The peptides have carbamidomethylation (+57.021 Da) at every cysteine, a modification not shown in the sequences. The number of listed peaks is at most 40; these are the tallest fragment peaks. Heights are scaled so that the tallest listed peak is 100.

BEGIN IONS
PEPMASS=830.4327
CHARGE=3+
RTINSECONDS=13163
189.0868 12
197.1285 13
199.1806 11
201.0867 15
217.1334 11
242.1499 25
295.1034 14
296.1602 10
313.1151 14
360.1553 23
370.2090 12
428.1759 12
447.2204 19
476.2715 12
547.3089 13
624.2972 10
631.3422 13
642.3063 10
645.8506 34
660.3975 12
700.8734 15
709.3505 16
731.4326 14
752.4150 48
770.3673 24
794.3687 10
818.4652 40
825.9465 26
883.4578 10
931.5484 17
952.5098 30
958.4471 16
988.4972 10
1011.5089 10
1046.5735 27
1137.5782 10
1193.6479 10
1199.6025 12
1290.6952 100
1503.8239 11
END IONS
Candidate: STPDSQTIQIQPFDISALASIEK
Match confidence: 0.99
Other possibilities: none
Mods: none
Monoisotopic mass: 2488.2697 Da
Error: +2.6 ppm
Intensity explained: 55%
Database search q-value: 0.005
Neutral mass: 2488.276 Da
Specificity: one end was not made by the enzyme
Labelled peaks: 476.2715 (y4) | 547.3089 (y5) | 660.3975 (y6) | 731.4326 (y7) | 818.4652 (y8) | 931.5484 (y9) | 1046.5735 (y10) | 1193.6479 (y11) | 1290.6952 (y12) | 645.8506 (y12++) | 189.0868 (b2) | 958.4471 (b9) | 1199.6025 (b11) | 700.8734 (y13-H2O++) | 242.1499 (internal IQ) | 360.1553 (internal PFD) | 370.2090 (internal QIQ) | 428.1759 (internal PDSQ) | 642.3063 (internal PDSQTI)

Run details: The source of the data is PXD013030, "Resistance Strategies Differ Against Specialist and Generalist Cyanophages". Recorded for this sample: organism: Synechococcus; treatment: cyanophage infection. Protease used: trypsin. Fragmentation was carried out by HCD, with Q Exactive as the instrument.